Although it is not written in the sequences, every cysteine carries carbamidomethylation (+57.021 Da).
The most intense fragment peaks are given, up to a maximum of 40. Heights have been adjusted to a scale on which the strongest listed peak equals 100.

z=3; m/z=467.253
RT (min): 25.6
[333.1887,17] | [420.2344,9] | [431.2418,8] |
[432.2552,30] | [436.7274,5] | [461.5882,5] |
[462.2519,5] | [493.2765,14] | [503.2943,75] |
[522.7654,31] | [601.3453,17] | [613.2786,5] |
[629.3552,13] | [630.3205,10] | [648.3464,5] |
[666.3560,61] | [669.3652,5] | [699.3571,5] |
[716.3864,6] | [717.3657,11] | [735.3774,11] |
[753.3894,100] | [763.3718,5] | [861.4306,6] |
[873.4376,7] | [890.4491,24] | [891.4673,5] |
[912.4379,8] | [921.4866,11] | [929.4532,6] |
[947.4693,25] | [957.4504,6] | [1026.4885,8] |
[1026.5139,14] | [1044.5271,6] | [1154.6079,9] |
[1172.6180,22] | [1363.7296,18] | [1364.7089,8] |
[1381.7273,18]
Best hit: QVKPGHSYAVSAR
Estimated confidence: 0.99
Alternative assignments: none in contention
Molecular formula: C61H98N20O18 | Bond coverage: 9 of 12 | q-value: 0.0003 | Measured neutral mass: 1398.737 Da
Interpreted peaks: 333.19 (y3), 420.23 (int(KPGH)), 432.26 (y4), 436.73 (y8-H2O++), 493.28 (b5-NH3), 503.29 (y5), 522.77 (y10++), 629.36 (b6-H2O), 648.35 (y6-H2O), 666.36 (y6), 716.39 (b7-H2O), 717.37 (b7-NH3), 735.38 (y7-H2O), 753.39 (y7), 890.45 (y8), 929.45 (y9-H2O), 947.47 (y9), 1026.51 (y10-H2O), 1044.53 (y10), 1172.62 (y11)

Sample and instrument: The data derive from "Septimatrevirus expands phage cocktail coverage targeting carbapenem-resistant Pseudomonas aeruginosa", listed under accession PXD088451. Proteins were digested with trypsin. Measurements were performed with timsTOF HT as the instrument.